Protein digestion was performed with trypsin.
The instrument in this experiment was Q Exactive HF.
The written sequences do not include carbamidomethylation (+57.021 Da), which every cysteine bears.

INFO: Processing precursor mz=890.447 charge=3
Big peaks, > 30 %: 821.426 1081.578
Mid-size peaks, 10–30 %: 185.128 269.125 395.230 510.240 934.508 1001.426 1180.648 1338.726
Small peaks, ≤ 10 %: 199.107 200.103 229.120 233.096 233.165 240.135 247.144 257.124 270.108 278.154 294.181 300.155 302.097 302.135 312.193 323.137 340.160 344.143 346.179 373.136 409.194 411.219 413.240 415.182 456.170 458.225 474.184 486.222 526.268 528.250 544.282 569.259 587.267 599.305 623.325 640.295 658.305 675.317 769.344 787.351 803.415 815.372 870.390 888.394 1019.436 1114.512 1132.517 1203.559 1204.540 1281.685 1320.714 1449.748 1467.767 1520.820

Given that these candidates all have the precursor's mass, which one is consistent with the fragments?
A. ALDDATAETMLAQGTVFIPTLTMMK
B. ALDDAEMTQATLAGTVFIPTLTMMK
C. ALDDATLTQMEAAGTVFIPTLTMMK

It's A: ALDDATAETMLAQGTVFIPTLTMMK.

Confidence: 99%
Assigned peaks: 278.154 y2, 409.194 y3, 510.240 y4, 623.325 y5, 821.426 y7, 411.219 y7^2, 934.508 y8, 1081.578 y9, 1180.648 y10, 1281.685 y11, 1338.726 y12, 185.128 b2, 300.155 b3, 415.182 b4, 486.222 b5, 587.267 b6, 658.305 b7, 787.351 b8, 888.394 b9, 1019.436 b10, 1132.517 b11, 1203.559 b12, 803.415 y7-H2O, 1320.714 y12-H2O, 1449.748 y13-NH3, 569.259 b6-H2O, 640.295 b7-H2O, 769.344 b8-H2O, 870.390 b9-H2O, 1001.426 b10-H2O, 1114.512 b11-H2O, 458.225 a5, 199.107 internal-PT, 200.103 internal-AQ, 229.120 internal-LD, 233.096 internal-TM, 247.144 internal-VF, 257.124 internal-AQG, 294.181 internal-IPT-H2O, 302.097 internal-DDA, 302.135 internal-TAE, 312.193 internal-IPT, 344.143 internal-LDD, 346.179 internal-TML, 413.240 internal-PTLT, 544.282 internal-PTLTM, 675.317 internal-PTLTMM